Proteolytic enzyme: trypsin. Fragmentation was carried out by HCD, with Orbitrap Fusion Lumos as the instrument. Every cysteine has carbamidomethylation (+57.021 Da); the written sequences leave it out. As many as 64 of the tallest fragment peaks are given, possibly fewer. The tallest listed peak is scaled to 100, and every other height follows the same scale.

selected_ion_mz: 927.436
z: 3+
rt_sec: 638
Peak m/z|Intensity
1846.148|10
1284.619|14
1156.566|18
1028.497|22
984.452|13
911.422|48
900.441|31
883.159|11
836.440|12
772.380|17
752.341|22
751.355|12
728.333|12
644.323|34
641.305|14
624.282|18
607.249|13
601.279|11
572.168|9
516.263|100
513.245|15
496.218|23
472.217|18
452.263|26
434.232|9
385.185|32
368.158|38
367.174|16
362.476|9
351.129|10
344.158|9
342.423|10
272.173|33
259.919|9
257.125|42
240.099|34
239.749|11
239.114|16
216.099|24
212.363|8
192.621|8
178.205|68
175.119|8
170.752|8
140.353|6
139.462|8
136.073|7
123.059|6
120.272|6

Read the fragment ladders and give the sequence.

For the precursor at m/z 927.436 in charge state 3+, the neutral mass is 2779.286 Da.

y series (read from the C-terminus; start 19.018, water plus a proton):
y1 175.119: +156.101 = R
y2 272.173: +97.054 = P
y4 516.263: +244.090 = possibly M(+15.99) + P (order not shown)
y5 644.323: +128.060 = Q
y6 772.380: +128.057 = Q
y7 900.441: +128.061 = Q
y8 1028.497: +128.056 = Q
y9 1156.566: +128.069 = Q
y10 1284.619: +128.053 = Q
Remaining mass between the last y ion and MH+: 1495.67 = a gap, left open

b series | from N-terminus | start H+ (1.007):
b2 216.099: +215.092 = possibly N + T, or Q + S (order not shown)
b3 344.158: +128.059 = Q
b4 472.217: +128.059 = Q
b6 728.333: +256.116 = maybe Q + Q
b8 984.452: +256.119 = maybe Q + Q

From b 984.452, y 1284.619 and the neutral mass: 512.23 = a gap, left open

Putting the steps together: [215.092]QQ[256.116][256.119][512.23]QQQQQQ[244.090]PR. This is not a full sequence.

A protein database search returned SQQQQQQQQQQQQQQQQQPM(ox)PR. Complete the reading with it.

- SQ: calculated 215.091, observed 215.092
- QQ: calculated 256.117, observed 256.116
- QQ: calculated 256.117, observed 256.119
- QQQQ: calculated 512.234, observed 512.23
- PM(ox): calculated 244.088, observed 244.090
Its calculated mass is 2779.280 Da, and the precursor gives 2779.286.

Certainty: secure, 99%
Peak labels:
175.119: y1
216.099: b2
272.173: y2
344.158: b3
385.185: internal QQQ
452.263: y4-CH4SO
472.217: b4
513.245: internal QQQQ
516.263: y4
644.323: y5
728.333: b6
772.380: y6
836.440: y7-CH4SO
900.441: y7
984.452: b8
1028.497: y8
1156.566: y9
1284.619: y10